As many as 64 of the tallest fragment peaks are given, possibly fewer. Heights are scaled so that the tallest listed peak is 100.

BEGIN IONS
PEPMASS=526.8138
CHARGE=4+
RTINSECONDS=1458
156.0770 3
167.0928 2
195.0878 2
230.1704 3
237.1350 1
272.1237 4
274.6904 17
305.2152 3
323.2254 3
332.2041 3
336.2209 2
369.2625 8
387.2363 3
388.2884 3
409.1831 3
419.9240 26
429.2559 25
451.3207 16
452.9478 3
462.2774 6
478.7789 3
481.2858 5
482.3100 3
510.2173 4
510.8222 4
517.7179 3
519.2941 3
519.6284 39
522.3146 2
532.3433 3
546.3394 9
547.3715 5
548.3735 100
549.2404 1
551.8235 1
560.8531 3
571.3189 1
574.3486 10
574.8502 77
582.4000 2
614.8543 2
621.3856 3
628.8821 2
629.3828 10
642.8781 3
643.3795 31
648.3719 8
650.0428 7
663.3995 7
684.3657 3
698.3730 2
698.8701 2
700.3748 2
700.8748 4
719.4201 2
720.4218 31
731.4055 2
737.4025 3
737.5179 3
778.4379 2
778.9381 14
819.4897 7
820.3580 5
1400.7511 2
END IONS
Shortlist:
#1 (tmtpro)-K(tmtpro)PEGAGHVGDPK(tmtpro) 99%
Modified residues: a TMTpro tag on the N-terminus, a TMTpro tag on K1 and a TMTpro tag on K12 | Monoisotopic mass: 2103.2258 Da | Matched intensity: 76% | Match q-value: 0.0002 | Precursor neutral mass: 2103.226 Da
Interpreted peaks: 167.0928 int(GH-28), 195.0878 int(GH), 237.1350 int(HV), 272.1237 int(VGD), 274.6904 y2^2, 305.2152 whole tag, 332.2041 y3^2, 369.2625 b1^2, 409.1831 int(HVGD), 429.2559 b7^3, 451.3207 y1, 462.2774 b8^3, 478.7789 y6^2, 481.2858 b9^3, 482.3100 b3^2, 510.8222 b4^2, 519.6284 b10^3, 522.3146 prec-18^4, 546.3394 b5^2, 548.3735 y2, 549.2404 int(PEGAGH), 571.3189 y9^2, 574.8502 b6^2, 643.3795 b7^2, 663.3995 y3, 684.3657 y11^2, 720.4218 y4, 737.5179 b1, 778.9381 b10^2, 819.4897 y5

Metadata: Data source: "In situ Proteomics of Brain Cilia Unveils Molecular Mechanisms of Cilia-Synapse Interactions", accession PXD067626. Source organism: Mus musculus. Sample conditions: extract: streptavidin-enriched biotinylated proteins; fraction: fraction 6. Protein cleavage by trypsin. Frag. method: HCD.